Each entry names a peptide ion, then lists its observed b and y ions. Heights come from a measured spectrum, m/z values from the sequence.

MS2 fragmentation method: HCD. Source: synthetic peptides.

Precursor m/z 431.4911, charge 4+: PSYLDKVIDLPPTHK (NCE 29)
147.113, 11 y1 | 185.092, 19 b2 | 284.172, 30 y2 | 290.166, 34 y5²⁺ | 346.708, 1 y6²⁺ | 348.155, 15 b3 |
385.219, 15 y3 | 402.219, 9 b7²⁺ | 458.761, 10 b8²⁺ | 459.270, 4 y12³⁺ | 461.239, 9 b4 | 482.272, 100 y4 |
516.274, 56 b9²⁺ | 572.816, 7 b10²⁺ | 576.266, 18 b5 | 579.325, 58 y5 | 692.409, 1 y6 | 704.361, 12 b6 |
803.430, 13 b7 | 807.436, 4 y7 | 916.514, 8 b8 | 1031.541, 19 b9

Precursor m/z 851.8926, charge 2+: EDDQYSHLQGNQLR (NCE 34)
175.119, 32 y1 | 245.077, 7 b2 | 288.203, 6 y2 | 360.104, 8 b3 | 416.262, 8 y3 | 483.267, 23 y8²⁺ |
488.162, 12 b4 | 526.783, 10 y9²⁺ | 530.305, 9 y4 | 587.326, 67 y5 | 608.315, 6 y10²⁺ | 651.226, 5 b5 |
672.344, 3 y11²⁺ | 715.385, 94 y6 | 729.858, 7 y12²⁺ | 738.258, 2 b6 | 787.371, 4 y13²⁺ | 828.469, 100 y7 |
875.317, 11 b7 | 965.528, 64 y8 | 988.401, 8 b8 | 1052.560, 92 y9 | 1116.459, 2 b9 | 1215.623, 34 y10 |
1343.682, 3 y11 | 1458.708, 1 y12

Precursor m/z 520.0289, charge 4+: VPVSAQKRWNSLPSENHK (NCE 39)
147.113, 32 y1 | 197.128, 60 b2 | 284.172, 31 y2 | 296.197, 5 b3 | 356.175, 32 y6²⁺ | 383.229, 3 b4 |
398.215, 18 y3 | 454.266, 3 b5 | 527.257, 9 y4 | 583.825, 3 b10²⁺ | 614.289, 37 y5 | 627.341, 8 b11²⁺ |
711.342, 100 y6 | 891.456, 9 y15²⁺

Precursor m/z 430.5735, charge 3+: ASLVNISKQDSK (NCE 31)
147.113, 28 y1 | 159.076, 47 b2 | 234.145, 83 y2 | 272.160, 3 b3 | 346.682, 7 y6²⁺ | 349.172, 10 y3 |
403.224, 12 y7²⁺ | 460.246, 68 y8²⁺ | 477.230, 19 y4 | 509.780, 100 y9²⁺ | 566.322, 67 y10²⁺ | 572.304, 5 b11²⁺ |
605.325, 21 y5 | 609.838, 65 y11²⁺ | 692.357, 87 y6 | 805.441, 37 y7 | 919.484, 74 y8 | 1018.553, 15 y9

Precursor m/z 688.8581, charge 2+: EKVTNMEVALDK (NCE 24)
147.113, 17 y1 | 258.145, 22 b2 | 262.140, 23 y2 | 357.213, 55 b3 | 375.224, 17 y3 | 446.261, 22 y4 |
545.329, 15 y5 | 624.337, 26 y11²⁺ | 674.372, 24 y6 | 805.412, 25 y7 | 919.455, 25 y8 | 931.455, 6 b8 |
1002.492, 6 b9 | 1020.503, 100 y9 | 1115.577, 13 b10 | 1119.571, 91 y10 | 1230.604, 15 b11

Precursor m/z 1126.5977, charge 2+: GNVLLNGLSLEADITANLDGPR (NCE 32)
172.072, 31 b2 | 271.140, 54 b3 | 329.193, 100 y3 | 384.224, 21 b4 | 843.432, 17 y8 | 956.516, 20 y9 |
1071.543, 24 y10 | 1142.580, 37 y11 | 1271.623, 25 y12 | 1384.707, 22 y13 | 1471.739, 47 y14 | 1584.823, 17 y15 |
1641.844, 27 y16 | 1755.887, 19 y17

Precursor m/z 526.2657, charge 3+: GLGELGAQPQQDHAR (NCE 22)
171.113, 14 b2 | 228.134, 5 b3 | 246.156, 1 y2 | 357.177, 10 b4 | 383.215, 1 y3 | 426.210, 13 y7²⁺ |
470.261, 7 b5 | 490.239, 3 y8²⁺ | 498.242, 1 y4 | 525.757, 12 y9²⁺ | 527.282, 1 b6 | 554.268, 70 y10²⁺ |
598.320, 1 b7 | 610.810, 60 y11²⁺ | 626.300, 1 y5 | 666.321, 1 b13²⁺ | 675.331, 9 y12²⁺ | 703.842, 100 y13²⁺ |
726.378, 1 b8 | 754.359, 1 y6 | 851.412, 13 y7 | 979.470, 1 y8 | 1107.529, 1 y10

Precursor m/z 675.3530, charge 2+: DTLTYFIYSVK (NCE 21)
147.113, 6 y1 | 217.082, 33 b2 | 246.181, 3 y2 | 330.166, 19 b3 | 333.213, 18 y3 | 431.214, 38 b4 |
460.250, 2 y7²⁺ | 496.277, 20 y4 | 510.774, 2 y8²⁺ | 567.316, 29 y9²⁺ | 594.277, 4 b5 | 609.361, 15 y5 |
617.840, 1 y10²⁺ | 741.345, 6 b6 | 756.429, 57 y6 | 854.429, 5 b7 | 919.492, 83 y7 | 1017.493, 4 b8 |
1020.540, 100 y8 | 1133.624, 33 y9

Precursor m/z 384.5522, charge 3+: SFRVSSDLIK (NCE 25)
147.113, 34 y1 | 187.144, 2 y3²⁺ | 196.108, 8 b3²⁺ | 235.108, 6 b2 | 244.658, 1 y4²⁺ | 245.642, 3 b4²⁺ |
260.197, 21 y2 | 288.174, 3 y5²⁺ | 289.158, 7 b5²⁺ | 331.690, 2 y6²⁺ | 332.674, 1 b6²⁺ | 373.281, 22 y3 |
390.188, 3 b7²⁺ | 391.209, 23 b3 | 446.730, 1 b8²⁺ | 459.274, 77 y8²⁺ | 488.308, 22 y4 | 490.277, 14 b4 |
532.809, 100 y9²⁺ | 575.340, 31 y5 | 577.309, 10 b5 | 662.372, 17 y6 | 664.341, 3 b6 | 761.440, 2 y7 |
779.368, 17 b7 | 892.452, 6 b8

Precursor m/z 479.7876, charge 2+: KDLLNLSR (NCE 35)
175.119, 85 y1 | 244.129, 10 b2 | 262.151, 7 y2 | 357.213, 5 b3 | 375.235, 10 y3 | 489.278, 27 y4 |
602.362, 25 y5 | 715.446, 37 y6 | 830.473, 100 y7

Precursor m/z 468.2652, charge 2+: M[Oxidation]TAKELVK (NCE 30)
147.113, 100 y1 | 246.181, 7 y2 | 249.090, 18 b2 | 359.265, 6 y3 | 394.747, 7 y7²⁺ | 488.308, 15 y4 |
577.265, 12 b5 | 616.403, 11 y5 | 687.440, 35 y6 | 690.349, 23 b6 | 788.488, 12 y7 | 789.417, 19 b7

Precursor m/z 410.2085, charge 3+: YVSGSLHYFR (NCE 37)
175.119, 48 y1 | 263.139, 5 b2 | 311.658, 76 y4²⁺ | 322.187, 34 y2 | 368.200, 7 y5²⁺ | 411.716, 6 y6²⁺ |
440.227, 9 y7²⁺ | 483.743, 11 y8²⁺ | 485.251, 100 y3 | 622.310, 87 y4 | 735.394, 15 y5 | 822.426, 11 y6 |
879.447, 11 y7 | 966.479, 13 y8

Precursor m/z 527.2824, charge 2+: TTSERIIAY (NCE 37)
182.081, 71 y1 | 203.103, 18 b2 | 253.118, 26 y2 | 288.143, 4 b5²⁺ | 344.685, 2 b6²⁺ | 575.278, 31 b5 |
635.388, 9 y5 | 688.362, 31 b6 | 764.430, 10 y6 | 801.446, 21 b7 | 851.462, 100 y7 | 872.484, 15 b8 |
952.510, 14 y8

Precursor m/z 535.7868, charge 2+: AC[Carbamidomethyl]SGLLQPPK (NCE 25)
147.113, 2 y1 | 232.075, 42 b2 | 244.166, 4 y2 | 319.107, 5 b3 | 341.218, 67 y3 | 376.129, 2 b4 |
420.253, 1 y8²⁺ | 469.277, 9 y4 | 489.213, 6 b5 | 500.268, 16 y9²⁺ | 582.361, 18 y5 | 602.297, 6 b6 |
695.445, 5 y6 | 730.355, 10 b7 | 752.466, 24 y7 | 827.408, 1 b8 | 839.499, 100 y8 | 999.529, 1 y9